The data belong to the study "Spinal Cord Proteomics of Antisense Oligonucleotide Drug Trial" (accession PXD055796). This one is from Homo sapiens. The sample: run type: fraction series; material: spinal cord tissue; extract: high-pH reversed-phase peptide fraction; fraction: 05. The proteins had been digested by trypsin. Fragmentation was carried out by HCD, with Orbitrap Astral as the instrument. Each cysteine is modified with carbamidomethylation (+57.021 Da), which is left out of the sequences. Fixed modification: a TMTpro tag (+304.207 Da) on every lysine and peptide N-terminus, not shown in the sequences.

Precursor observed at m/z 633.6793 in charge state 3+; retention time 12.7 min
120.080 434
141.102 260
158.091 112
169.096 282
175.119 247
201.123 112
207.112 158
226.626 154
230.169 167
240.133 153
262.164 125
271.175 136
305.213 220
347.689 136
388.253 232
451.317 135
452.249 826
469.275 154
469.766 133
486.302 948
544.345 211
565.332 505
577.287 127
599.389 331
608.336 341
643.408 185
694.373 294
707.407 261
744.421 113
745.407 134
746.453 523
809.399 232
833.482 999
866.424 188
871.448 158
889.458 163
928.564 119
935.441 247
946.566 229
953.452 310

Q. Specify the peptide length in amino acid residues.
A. Length: 14 residues.

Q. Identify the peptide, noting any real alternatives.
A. M[+15.9949]IEN[+0.9840]GSLSFLPTLR
Confidence: 99%

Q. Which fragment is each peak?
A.
- imm F, 120.08
- y1-NH3, 158.09
- y1, 175.12
- int SL, 201.12
- y2-NH3, 271.18
- tag ion, 305.21
- b1, 452.25
- y4-NH3, 469.28
- y4, 486.30
- b2, 565.33
- y5, 599.39
- b3, 694.37
- b4-CH4SO, 745.41
- y6, 746.45
- b4, 809.40
- y7, 833.48
- b5, 866.42
- b6-CH4SO, 889.46
- y8-H2O, 928.56
- b6-H2O, 935.44
- y8, 946.57
- b6, 953.45

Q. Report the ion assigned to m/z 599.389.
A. It is y5 at m/z 599.389: the last 5 residues (LPTLR), charge 1+.

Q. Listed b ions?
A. b1, b2, b3, b4, b5 and b6.

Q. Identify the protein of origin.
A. Biglycan (BGN, P21810), residues 267 to 280.

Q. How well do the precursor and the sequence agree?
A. Expected m/z 633.6787; deviation +0.9 ppm.